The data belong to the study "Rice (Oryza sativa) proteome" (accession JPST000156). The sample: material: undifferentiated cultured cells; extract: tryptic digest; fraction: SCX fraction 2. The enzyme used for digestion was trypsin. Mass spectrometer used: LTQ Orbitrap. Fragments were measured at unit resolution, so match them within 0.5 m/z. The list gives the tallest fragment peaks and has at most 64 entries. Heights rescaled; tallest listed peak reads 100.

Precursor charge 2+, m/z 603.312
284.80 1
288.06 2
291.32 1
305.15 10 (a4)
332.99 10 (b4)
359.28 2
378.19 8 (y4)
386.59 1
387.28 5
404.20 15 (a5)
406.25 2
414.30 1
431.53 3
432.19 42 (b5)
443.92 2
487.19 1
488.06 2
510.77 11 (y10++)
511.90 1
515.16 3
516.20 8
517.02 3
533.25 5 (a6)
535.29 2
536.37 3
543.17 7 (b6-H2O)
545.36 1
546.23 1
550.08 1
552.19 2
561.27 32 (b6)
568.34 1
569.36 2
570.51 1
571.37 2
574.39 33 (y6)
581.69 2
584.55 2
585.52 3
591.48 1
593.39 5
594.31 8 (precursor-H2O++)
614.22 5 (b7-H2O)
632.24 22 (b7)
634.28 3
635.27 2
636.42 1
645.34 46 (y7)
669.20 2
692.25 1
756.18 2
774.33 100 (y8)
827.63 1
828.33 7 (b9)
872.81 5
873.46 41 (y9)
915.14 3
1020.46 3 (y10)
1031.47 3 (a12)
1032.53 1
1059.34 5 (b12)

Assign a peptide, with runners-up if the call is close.
GGAFVEAPVSGSK
Confidence: very high
Competing matches: none

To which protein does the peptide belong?
Gamma hydroxybutyrate dehydrogenase-like protein (Os02g0562700, Q84VC8), residues 112 to 124.